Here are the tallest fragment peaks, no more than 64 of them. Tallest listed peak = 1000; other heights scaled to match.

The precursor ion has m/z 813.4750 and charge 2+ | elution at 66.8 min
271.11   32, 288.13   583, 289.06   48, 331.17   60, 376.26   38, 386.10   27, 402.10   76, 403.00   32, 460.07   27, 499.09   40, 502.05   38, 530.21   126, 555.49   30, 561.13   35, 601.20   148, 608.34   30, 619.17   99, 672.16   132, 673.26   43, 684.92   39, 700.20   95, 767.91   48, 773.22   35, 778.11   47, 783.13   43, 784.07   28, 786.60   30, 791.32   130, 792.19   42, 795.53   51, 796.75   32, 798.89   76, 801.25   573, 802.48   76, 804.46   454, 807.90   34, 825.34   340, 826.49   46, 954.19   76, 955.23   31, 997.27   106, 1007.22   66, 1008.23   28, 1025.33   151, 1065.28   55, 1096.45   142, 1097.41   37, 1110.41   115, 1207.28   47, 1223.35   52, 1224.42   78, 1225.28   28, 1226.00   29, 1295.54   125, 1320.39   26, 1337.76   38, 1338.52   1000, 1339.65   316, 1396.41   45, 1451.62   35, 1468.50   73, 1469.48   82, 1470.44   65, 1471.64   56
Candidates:
1) (tmt)-TAQAAEPVILDLR (prob. 0.99)
PTMs: a TMT 6/10/11-plex tag on the N-terminus
Share of listed intensity explained: 72%
Backbone bonds with an ion: 11 of 12
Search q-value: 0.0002
Order not shown by the fragments: P7-V8
Ion assignments:
- y2, 288.13
- b1, 331.17
- y3-NH3, 386.10
- b2, 402.10
- y3, 403.00
- y4-NH3, 499.09
- a3, 502.05
- b3, 530.21
- b4, 601.20
- b5, 672.16
- b5 isotope, 673.26
- a6, 773.22
- b6, 801.25
- parent-H2O²⁺, 804.46
- y7, 825.34
- y7 isotope, 826.49
- b8, 997.27
- y9, 1025.33
- y10, 1096.45
- y10 isotope, 1097.41
- b9, 1110.41
- y11, 1224.42
- y11 isotope, 1225.28
- y12, 1295.54
- b11, 1338.52
- b11 isotope, 1339.65
- b12, 1451.62

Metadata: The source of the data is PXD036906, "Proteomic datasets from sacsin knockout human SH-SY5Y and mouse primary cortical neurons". The specimen is from Mus musculus. The proteins were cleaved with trypsin. Fragmentation was carried out by CID. MS2 resolution: low (0.5 m/z tolerance).